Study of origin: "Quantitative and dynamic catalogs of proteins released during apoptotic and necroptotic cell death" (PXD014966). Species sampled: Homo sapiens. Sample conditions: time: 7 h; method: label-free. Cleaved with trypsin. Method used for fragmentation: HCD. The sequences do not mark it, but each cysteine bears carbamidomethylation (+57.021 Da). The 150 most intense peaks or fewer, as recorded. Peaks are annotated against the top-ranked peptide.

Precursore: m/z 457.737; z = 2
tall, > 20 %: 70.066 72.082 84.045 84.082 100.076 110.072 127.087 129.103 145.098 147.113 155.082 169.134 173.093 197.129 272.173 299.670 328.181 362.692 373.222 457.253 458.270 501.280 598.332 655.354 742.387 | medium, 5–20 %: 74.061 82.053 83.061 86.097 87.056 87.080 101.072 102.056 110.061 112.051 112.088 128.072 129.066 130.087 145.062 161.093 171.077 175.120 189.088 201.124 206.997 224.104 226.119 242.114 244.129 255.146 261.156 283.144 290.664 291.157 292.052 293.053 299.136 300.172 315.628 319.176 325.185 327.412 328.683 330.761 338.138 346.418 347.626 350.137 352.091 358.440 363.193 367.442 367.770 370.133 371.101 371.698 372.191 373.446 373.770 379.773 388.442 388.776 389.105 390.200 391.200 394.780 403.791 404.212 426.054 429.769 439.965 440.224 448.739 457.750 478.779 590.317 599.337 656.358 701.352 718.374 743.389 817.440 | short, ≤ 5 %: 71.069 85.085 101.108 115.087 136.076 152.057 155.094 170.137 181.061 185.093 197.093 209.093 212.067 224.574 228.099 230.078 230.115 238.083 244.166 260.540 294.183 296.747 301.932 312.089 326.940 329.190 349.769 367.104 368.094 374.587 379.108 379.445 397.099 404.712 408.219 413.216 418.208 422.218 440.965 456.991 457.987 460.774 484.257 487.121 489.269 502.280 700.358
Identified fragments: y1 at 175.120; y2 at 272.173; y3 at 373.222; y4 at 501.280; y5 at 598.332; y5 2+ at 299.670; y6 at 655.354; y6 2+ at 328.181; y7 at 742.387; y7 2+ at 371.698; y8 2+ at 422.218; b2 at 173.093; y2-NH3 at 255.146; y4-NH3 at 484.257; y5-H2O 2+ at 290.664; y5-NH3 2+ at 291.157; y6-H2O 2+ at 319.176; y7-H2O 2+ at 362.692; y8-H2O 2+ at 413.216; b2-H2O at 155.082; b3-H2O at 242.114; b4-H2O at 299.136; a2 at 145.098; parent-H2O 2+ at 448.739; internal SG at 145.062; internal TS-CO at 161.093; internal TS-H2O at 171.077; internal TS at 189.088; internal PQ at 226.119; internal QT at 230.115; imm P at 70.066; imm T at 74.061; imm Q-NH3 at 84.045; imm Q at 101.072; imm R-NH3 at 112.088; imm P isotope at 71.069; y5 2+ isotope at 300.172; y6 2+ isotope at 328.683; y7-H2O 2+ isotope at 363.193; y4 isotope at 502.280; y5 isotope at 599.337; y6 isotope at 656.358; y7 isotope at 743.389
Call: ATSGPQTPR (very high)
Theoretical neutral mass: 913.4617 Da; Intensity explained: 45%; Backbone bonds with an ion: 8 of 8; Taxon: Homo sapiens; Measured neutral mass: 913.459 Da; Stretches of unproven order: none